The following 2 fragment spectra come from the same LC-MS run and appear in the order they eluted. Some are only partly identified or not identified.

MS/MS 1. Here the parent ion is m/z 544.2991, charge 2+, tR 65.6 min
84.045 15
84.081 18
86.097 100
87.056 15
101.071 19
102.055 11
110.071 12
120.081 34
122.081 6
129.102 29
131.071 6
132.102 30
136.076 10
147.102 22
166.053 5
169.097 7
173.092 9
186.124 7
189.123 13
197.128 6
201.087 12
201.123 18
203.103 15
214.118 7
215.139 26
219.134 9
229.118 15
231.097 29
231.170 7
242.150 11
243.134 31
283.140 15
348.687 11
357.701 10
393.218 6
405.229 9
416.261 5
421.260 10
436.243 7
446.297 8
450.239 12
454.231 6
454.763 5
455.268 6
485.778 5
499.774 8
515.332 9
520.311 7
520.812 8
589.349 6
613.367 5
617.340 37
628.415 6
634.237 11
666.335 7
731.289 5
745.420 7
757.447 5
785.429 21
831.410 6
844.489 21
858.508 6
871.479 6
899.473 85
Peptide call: no confident match
Neutral mass: 1086.584 Da

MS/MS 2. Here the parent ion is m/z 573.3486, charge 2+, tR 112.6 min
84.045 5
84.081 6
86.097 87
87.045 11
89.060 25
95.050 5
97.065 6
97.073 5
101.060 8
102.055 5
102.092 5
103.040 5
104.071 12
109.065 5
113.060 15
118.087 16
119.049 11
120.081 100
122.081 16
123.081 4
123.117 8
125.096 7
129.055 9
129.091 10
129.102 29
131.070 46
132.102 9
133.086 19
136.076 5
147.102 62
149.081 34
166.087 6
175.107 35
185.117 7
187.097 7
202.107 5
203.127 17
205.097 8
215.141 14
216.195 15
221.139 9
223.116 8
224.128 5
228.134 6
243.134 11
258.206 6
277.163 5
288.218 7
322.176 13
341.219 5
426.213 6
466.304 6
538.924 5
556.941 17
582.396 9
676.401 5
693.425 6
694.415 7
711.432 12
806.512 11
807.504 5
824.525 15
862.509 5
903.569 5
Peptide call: none found
Neutral mass: 1144.683 Da

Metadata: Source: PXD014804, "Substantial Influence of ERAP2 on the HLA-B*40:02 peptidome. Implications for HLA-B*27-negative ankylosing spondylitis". Species of origin: Homo sapiens. Sample details: strain: HMy2.C1R transfected with HLA-B*40:02; material: B lymphoblastoid cells; extract: HLA class I-bound peptides (W6/32 immunoaffinity, acid elution). Note that the peptides were measured with no protease digestion. The spectra come from Q Exactive, and fragmentation was by HCD.